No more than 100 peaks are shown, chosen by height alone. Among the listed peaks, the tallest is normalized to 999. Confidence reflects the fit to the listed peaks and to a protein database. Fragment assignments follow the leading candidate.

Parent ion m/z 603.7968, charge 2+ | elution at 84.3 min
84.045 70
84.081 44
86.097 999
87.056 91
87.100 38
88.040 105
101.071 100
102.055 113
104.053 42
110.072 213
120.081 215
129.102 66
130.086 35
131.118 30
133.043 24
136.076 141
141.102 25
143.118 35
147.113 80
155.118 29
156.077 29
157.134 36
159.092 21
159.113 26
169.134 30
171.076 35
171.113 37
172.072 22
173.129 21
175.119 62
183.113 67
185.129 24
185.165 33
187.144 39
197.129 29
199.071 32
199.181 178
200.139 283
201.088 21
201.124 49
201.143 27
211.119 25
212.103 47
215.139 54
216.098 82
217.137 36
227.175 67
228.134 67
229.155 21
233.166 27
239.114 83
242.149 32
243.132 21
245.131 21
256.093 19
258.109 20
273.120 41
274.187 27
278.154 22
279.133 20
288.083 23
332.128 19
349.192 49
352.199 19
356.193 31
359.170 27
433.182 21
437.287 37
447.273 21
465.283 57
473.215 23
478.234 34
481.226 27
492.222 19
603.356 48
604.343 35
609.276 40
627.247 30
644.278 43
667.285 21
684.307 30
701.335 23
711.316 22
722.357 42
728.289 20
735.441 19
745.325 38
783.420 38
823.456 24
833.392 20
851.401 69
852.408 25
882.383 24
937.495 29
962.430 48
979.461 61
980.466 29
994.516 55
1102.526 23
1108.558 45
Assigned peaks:
147.113 y1
278.154 y2
349.192 y3
478.234 y4
609.276 y5
722.357 y6
851.401 y7
979.461 y8
228.134 b2
356.193 b3
129.102 y1-H2O
130.086 y1-NH3
833.392 y7-H2O
962.430 y8-NH3
481.226 y8-H2O²⁺
87.056 a1
200.139 a2
332.128 internal MEA
84.045 imm. E-H2O
84.081 imm. K-NH3
86.097 imm. L/I
101.071 imm. Q
102.055 imm. E
104.053 imm. M
87.100 imm. L/I 13C
201.143 a2 13C
852.408 y7 13C
980.466 y8 13C
Proposed peptide: NLQELMEAMK 99%
Modified residues: none | Molecular formula: C50H87N13O17S2 | Error: +0.5 ppm | Share of listed intensity explained: 46% | Backbone bonds with an ion: 8 of 9 | Protein match: Uncharacterized protein (GL50803_0016067, A8BHC4) | Residues the ladder does not order: N1-L2

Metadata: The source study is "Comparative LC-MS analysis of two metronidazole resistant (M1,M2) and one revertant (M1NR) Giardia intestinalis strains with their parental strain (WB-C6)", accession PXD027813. The biological material was derived from Giardia lamblia ATCC 50803. Recorded for this sample: material: trophozoite cells; medium: TYI-S-33; strain: WB-C6; genotype: parental, metronidazole sensitive. The digestion used trypsin. MS2 spectra: HCD, acquired on Q Exactive Plus.